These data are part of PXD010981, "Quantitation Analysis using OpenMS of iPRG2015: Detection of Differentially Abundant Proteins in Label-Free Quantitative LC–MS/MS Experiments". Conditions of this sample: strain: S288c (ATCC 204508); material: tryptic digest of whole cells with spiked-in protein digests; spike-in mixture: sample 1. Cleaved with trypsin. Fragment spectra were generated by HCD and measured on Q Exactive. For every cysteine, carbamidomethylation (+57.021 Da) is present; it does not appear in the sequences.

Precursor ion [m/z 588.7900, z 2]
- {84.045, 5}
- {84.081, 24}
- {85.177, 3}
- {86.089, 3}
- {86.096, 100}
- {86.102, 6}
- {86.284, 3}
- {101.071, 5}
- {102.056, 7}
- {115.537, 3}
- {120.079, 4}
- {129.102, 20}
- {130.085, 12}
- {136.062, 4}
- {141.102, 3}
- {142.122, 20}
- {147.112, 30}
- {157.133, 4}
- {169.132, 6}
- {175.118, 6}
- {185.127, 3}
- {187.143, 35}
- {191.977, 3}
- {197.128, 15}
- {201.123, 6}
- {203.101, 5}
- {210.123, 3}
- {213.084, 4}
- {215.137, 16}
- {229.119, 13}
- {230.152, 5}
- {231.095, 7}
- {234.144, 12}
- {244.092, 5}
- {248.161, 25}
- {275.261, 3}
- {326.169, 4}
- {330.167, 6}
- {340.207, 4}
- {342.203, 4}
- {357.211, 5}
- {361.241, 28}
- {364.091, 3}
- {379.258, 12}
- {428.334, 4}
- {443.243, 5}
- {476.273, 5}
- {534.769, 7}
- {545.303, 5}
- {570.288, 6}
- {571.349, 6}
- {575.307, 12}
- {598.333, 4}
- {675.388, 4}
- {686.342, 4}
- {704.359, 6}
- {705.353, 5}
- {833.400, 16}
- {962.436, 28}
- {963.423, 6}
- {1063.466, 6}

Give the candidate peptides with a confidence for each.
* LTEEENNLSK, probability 0.99

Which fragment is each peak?
84.045 -> E-H2O immonium, 84.081 -> K-NH3 immonium, 86.096 -> L/I immonium, 102.056 -> E immonium, 129.102 -> y(1)-H2O, 130.085 -> y(1)-NH3, 147.112 -> y(1), 187.143 -> a(2), 197.128 -> b(2)-H2O, 201.123 -> int. LS, 203.101 -> int. TE-CO, 213.084 -> int. TE-H2O, 215.137 -> b(2), 231.095 -> int. TE, 234.144 -> y(2), 244.092 -> int. EN, 326.169 -> b(3)-H2O, 575.307 -> y(5), 686.342 -> y(6)-H2O, 704.359 -> y(6), 833.400 -> y(7), 962.436 -> y(8)

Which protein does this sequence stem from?
Probable tubulin--tyrosine ligase PBY1 (PBY1, P38254), residues 322 to 331.

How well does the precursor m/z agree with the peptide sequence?
The theoretical m/z is 588.7908, which gives an error of -1.3 ppm.

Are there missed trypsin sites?
None were missed.